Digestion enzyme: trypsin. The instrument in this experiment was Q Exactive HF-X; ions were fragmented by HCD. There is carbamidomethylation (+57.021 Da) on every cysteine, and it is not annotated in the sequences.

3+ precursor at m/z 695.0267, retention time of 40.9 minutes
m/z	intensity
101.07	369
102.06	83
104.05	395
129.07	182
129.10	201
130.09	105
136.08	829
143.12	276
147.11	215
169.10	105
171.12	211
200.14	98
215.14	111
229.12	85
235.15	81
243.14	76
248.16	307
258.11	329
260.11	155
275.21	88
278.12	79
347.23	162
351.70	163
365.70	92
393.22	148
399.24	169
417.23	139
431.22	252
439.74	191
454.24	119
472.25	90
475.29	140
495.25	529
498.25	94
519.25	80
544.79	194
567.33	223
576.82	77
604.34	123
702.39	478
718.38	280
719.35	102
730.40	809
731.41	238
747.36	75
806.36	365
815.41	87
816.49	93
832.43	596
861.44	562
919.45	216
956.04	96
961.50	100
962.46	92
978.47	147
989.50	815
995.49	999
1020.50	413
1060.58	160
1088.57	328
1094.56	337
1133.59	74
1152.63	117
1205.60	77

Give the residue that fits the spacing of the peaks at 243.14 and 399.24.
The match is arginine (R): gap 156.10, residue mass 156.10.

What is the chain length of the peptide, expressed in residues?
Residues: 17.

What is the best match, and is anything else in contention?
LERPAYMQVYNNEQVTK
Probability: 99%

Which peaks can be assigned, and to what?
147.11	y1+
248.16	y2+
347.23	y3+
475.29	y4+
604.34	y5+
718.38	y6+
832.43	y7+
995.49	y8+
498.25	y8++
1094.56	y9+
243.14	b2+
399.24	b3+
567.33	b5+
730.40	b6+
365.70	b6++
861.44	b7+
431.22	b7++
989.50	b8+
495.25	b8++
1088.57	b9+
544.79	b9++
129.10	y1-H2O+
130.09	y1-NH3+
815.41	y7-NH3+
978.47	y8-NH3+
1205.60	y10-NH3+
215.14	a2+
961.50	a8+
1060.58	a9+
169.10	int PA
260.11	int MQ
278.12	int YN
101.07	imm. Q
102.06	imm. E
104.05	imm. M
136.08	imm. Y
Likely also present: GAEITISAEGADEK (2+), giving b2+ 129.07, b3+ 258.11, b5+ 472.25, y5+ 519.25, y8+ 806.36, y9+ 919.45, y10+ 1020.50, y11+ 1133.59